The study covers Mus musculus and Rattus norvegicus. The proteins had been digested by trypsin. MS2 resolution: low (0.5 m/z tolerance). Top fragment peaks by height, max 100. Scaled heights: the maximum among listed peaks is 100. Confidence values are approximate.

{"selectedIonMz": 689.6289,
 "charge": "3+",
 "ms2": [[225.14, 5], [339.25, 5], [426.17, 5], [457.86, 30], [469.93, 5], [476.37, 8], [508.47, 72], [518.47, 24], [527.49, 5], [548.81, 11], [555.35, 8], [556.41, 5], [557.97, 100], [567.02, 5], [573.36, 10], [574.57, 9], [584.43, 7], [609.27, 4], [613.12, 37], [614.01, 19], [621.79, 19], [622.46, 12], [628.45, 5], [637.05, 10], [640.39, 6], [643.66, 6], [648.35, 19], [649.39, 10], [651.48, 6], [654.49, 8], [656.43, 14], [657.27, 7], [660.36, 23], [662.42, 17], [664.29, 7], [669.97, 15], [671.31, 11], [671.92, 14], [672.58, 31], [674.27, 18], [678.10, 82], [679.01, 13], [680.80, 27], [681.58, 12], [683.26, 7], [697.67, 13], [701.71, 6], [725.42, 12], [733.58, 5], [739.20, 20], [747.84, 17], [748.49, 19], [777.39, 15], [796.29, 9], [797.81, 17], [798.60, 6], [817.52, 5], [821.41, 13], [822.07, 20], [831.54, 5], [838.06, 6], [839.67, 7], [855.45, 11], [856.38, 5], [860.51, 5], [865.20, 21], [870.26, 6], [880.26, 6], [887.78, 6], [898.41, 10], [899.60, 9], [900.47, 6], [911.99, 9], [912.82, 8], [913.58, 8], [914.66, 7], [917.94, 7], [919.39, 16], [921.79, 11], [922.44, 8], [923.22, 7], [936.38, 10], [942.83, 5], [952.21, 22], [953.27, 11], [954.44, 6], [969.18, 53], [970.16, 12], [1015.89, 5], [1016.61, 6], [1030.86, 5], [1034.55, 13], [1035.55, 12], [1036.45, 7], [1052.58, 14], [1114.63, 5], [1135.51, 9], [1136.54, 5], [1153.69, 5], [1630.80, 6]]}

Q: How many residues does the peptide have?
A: Residues: 18.

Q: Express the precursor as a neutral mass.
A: It is 2065.865 Da, since (m/z − 1.00728) × 3 gives that value.

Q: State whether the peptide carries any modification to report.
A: Yes, this peptide has trioxidation on C7.

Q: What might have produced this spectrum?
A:
* SHNSFTC(+47.98)QVTHEGDTVEK - 0.90

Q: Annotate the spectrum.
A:
225.14: b2
339.25: b3
426.17: b4
457.86: y8^2+
476.37: y4
508.47: y9^2+
548.81: y10-H2O^2+
555.35: b5-H2O
557.97: y10^2+
573.36: b5
621.79: y11^2+
637.05: b11-H2O^2+
648.35: y6
649.39: y6 isotope
656.43: b6-H2O
674.27: b6
697.67: y12^2+
747.84: y13^2+
777.39: y7
796.29: b14^2+
821.41: y14^2+
865.20: y15^2+
921.79: y16^2+
936.38: b8-NH3
1052.58: b9
1114.63: y10
1135.51: b10-H2O
1136.54: b10-H2O isotope

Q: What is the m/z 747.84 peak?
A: The ion at m/z 747.84 is y13^2+, corresponding to the last 13 residues (TCQVTHEGDTVEK), charge 2+.

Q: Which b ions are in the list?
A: b2, b3, b4, b5, b6, b9 and b14.

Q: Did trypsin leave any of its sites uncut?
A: Missed sites: 0.

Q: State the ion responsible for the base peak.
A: The signal at m/z 557.97 corresponds to y10^2+, namely the last 10 residues (VTHEGDTVEK), charge 2+.